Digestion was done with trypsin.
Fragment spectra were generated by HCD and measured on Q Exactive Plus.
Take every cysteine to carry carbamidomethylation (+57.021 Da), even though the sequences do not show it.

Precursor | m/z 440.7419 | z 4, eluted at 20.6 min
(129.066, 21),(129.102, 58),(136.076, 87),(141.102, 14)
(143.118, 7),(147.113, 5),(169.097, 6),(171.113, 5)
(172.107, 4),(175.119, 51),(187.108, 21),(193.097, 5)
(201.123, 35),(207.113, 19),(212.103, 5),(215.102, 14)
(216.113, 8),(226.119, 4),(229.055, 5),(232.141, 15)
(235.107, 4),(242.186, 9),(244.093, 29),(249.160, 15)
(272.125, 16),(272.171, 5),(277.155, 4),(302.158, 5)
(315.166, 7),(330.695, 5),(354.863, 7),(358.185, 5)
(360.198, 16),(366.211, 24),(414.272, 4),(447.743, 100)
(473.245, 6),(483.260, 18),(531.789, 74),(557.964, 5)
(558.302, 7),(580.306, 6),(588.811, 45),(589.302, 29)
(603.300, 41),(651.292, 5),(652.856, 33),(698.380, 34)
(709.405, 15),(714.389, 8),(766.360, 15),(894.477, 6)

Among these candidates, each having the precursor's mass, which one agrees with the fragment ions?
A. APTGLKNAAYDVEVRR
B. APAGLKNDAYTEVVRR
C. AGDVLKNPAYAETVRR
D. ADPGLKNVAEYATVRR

C

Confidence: 0.99
Fragment matches: y7++ = 447.743 | Imm-Y = 136.076 | y9++ = 531.789 | y1 = 175.119 | y10++ = 588.811 | int TV = 201.123 | b7 = 698.380 | y11++ = 652.856 | b3 = 244.093 | y6++ = 366.211 | int DV-CO = 187.108 | b2 = 129.066 | int AY-CO = 207.113 | y8++ = 483.260 | int GDV = 272.125 | y12++ = 709.405 | int DV = 215.102 | int PA-CO = 141.102 | int LK = 242.186 | y6-NH3 = 714.389 | y9+++ = 354.863 | y7 = 894.477 | int PA = 169.097 | y5++ = 330.695 | int NP = 212.103 | int AY = 235.107